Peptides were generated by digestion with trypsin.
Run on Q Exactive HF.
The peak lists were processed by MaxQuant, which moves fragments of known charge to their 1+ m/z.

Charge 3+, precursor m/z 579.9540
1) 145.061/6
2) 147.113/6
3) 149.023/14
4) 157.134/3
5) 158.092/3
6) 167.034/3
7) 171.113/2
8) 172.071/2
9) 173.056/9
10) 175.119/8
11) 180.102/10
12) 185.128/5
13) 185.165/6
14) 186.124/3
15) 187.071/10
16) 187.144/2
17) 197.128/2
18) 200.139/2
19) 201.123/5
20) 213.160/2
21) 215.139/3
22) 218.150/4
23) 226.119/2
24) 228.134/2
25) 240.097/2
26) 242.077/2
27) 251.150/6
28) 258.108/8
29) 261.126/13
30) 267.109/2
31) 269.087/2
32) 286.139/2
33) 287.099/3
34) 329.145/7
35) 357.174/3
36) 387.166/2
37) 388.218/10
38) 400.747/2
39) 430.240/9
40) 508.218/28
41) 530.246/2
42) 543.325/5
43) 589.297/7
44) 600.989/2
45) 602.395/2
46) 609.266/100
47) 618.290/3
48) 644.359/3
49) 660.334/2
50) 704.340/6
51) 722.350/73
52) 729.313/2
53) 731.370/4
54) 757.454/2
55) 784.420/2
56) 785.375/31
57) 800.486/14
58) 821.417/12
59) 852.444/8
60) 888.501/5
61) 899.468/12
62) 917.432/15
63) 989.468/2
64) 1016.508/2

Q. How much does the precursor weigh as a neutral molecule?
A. 1736.840 Da, obtained as 3 × (m/z − 1.00728).

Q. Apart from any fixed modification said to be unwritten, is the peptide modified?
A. Modifications to report: none.

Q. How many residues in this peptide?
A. 16 residues long.

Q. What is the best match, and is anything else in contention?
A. LAEQFAAGEVLTDMSR - near certain

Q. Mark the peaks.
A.
175.119 y1
508.218 y4
609.266 y5
722.350 y6
821.417 y7
185.128 b2
589.297 b5
660.334 b6
731.370 b7
917.432 b9
1016.508 b10
158.092 y1-NH3
704.340 y6-H2O
989.468 y9-H2O
157.134 a2
185.165 int VL-CO
187.071 int GE
187.144 int LT-CO
197.128 int LT-H2O
213.160 int VL
215.139 int LT
240.097 int EQ-H2O
258.108 int EQ
286.139 int GEV
329.145 int AEQ
357.174 int AGEV